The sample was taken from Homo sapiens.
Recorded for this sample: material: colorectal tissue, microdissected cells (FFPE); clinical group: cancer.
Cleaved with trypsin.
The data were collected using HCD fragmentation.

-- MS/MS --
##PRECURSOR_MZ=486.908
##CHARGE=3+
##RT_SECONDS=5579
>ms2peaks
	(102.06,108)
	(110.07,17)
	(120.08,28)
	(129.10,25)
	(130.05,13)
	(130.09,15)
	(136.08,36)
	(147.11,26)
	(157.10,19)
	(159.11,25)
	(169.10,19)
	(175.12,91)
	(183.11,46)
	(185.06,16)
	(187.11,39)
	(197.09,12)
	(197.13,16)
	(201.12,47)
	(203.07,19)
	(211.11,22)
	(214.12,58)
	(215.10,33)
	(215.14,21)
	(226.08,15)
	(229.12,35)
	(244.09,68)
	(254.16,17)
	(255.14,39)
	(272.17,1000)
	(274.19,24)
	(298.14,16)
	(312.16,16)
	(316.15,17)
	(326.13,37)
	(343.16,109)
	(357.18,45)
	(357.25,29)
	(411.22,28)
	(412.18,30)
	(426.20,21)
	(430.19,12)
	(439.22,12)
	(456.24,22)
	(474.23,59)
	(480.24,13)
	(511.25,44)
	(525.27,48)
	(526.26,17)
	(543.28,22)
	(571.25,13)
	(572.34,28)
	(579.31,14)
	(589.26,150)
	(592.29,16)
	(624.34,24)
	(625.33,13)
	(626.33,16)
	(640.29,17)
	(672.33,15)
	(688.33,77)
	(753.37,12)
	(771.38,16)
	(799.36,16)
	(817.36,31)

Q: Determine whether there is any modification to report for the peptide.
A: No modifications to list.

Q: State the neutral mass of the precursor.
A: In daltons, 1457.702, from (m/z − 1.00728) × 3.

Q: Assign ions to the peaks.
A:
- 175.12: y1
- 272.17: y2
- 474.23: y4
- 589.26: y5
- 688.33: y6
- 817.36: y7
- 214.12: b2
- 343.16: b3
- 456.24: b4
- 543.28: b5
- 771.38: b7
- 254.16: y2-H2O
- 255.14: y2-NH3
- 571.25: y5-H2O
- 799.36: y7-H2O
- 197.09: b2-NH3
- 326.13: b3-NH3
- 439.22: b4-NH3
- 525.27: b5-H2O
- 624.34: b6-H2O
- 753.37: b7-H2O
- 159.11: internal-SV-CO
- 169.10: internal-SV-H2O
- 183.11: internal-IS-H2O
- 185.06: internal-DS-H2O
- 187.11: internal-SV
- 201.12: internal-IS
- 203.07: internal-DS
- 211.11: internal-VE-H2O
- 215.10: internal-VD
- 226.08: internal-NE-H2O
- 229.12: internal-VE
- 244.09: internal-NE
- 298.14: internal-SVE-H2O
- 316.15: internal-SVE
- 357.18: internal-NEI
- 102.06: E immonium

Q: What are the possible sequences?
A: VNEISVEVDSDPR (prob. 99%)